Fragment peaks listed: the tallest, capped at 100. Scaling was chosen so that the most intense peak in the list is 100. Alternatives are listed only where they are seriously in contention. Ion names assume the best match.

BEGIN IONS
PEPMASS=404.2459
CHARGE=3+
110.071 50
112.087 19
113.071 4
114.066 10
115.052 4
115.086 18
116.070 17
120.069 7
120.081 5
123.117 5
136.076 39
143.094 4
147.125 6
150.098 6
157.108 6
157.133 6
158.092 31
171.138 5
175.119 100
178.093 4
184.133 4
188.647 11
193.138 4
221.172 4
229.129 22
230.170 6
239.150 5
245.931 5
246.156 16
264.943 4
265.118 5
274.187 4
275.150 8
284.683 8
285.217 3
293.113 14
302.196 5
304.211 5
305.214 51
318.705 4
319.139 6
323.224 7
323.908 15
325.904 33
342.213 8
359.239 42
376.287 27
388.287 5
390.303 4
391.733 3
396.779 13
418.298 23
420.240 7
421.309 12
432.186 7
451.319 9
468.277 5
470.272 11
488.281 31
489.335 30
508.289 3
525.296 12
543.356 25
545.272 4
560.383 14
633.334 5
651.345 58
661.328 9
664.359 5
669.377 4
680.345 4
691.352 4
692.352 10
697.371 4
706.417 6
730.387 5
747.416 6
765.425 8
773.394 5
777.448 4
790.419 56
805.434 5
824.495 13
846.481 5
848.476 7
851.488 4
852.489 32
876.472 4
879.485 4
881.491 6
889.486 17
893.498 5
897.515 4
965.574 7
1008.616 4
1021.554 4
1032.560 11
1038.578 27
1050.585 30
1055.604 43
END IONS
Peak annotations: 175.119 -> y1 | 651.345 -> y5 | 790.419 -> y6-NH3 | 305.214 -> tag ion | 359.239 -> y3 | 136.076 -> Y immonium | 852.489 -> b4 | 488.281 -> y4 | 158.092 -> y1-NH3 | 376.287 -> a1 | 543.356 -> b2-NH3 | 229.129 -> y2-NH3 | 112.087 -> R-NH3 immonium | 246.156 -> y2 | 560.383 -> b2 | 293.113 -> int(YE) | 824.495 -> a4 | 470.272 -> y4-H2O | 342.213 -> y3-NH3 | 965.574 -> b5 | 706.417 -> b3-NH3 | 157.108 -> y1-H2O | 633.334 -> y5-H2O | 265.118 -> int(YE-CO)
Peptide matches:
#1 (tmtpro)-VRYELAR	0.98
Formula: C48[13C]7H92N14[15N]2O14
Calculated monoisotopic mass: 1209.7154 Da
Mass error: +0.4 ppm
Share of listed intensity explained: 49%
Bond coverage: 5 of 6
Protein: Basement membrane-specific heparan sulfate proteoglycan core protein (Hspg2, Q05793)
Protein positions: 618-624
Organism: Mus musculus
Order taken from the database: V1-R2

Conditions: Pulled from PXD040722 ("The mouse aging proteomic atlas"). organism=Mus musculus. Protein digestion was performed with trypsin. The experiment used Orbitrap Fusion Lumos as its mass spectrometer.